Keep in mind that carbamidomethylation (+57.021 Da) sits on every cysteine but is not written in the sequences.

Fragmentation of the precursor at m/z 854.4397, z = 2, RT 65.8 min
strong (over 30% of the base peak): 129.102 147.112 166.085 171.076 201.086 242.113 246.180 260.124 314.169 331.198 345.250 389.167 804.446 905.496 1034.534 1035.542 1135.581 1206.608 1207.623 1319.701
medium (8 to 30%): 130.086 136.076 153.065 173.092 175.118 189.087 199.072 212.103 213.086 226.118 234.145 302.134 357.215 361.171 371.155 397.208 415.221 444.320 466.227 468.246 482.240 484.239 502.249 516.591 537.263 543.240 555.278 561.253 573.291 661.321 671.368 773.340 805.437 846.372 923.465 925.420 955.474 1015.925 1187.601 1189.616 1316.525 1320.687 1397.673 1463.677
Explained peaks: 129.102 y1-H2O, 130.086 y1-NH3, 147.112 y1, 171.076 b2-H2O, 173.092 TA internal, 189.087 b2, 201.086 AE internal, 242.113 b3-H2O, 246.180 y2, 260.124 b3, 302.134 TAE internal, 314.169 AEL internal, 345.250 y3, 361.171 a4, 371.155 b4-H2O, 389.167 b4, 415.221 TAEL internal, 444.320 y4, 484.239 b5-H2O, 502.249 b5, 555.278 b6-H2O, 573.291 b6, 804.446 y8, 905.496 y9, 1034.534 y10, 1035.542 y10 M+1, 1135.581 y11, 1206.608 y12, 1319.701 y13
Proposed sequence: STAELATETGSTDVVVK - 99%
Formula: C71H122N18O30; Monoisotopic mass: 1706.8574 Da; Error: +4.3 ppm; Bonds covered: 12 of 16; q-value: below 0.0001

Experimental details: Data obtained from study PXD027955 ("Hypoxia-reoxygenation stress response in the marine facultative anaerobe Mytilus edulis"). The sample was sourced from Mytilus edulis. Sample conditions: material: digestive gland mitochondria; extract: phosphoprotein enrichment; treatment: hypoxia-reoxygenation (10 min anoxia, 15 min reoxygenation). The digesting enzyme was trypsin. For these measurements the instrument was Q Exactive.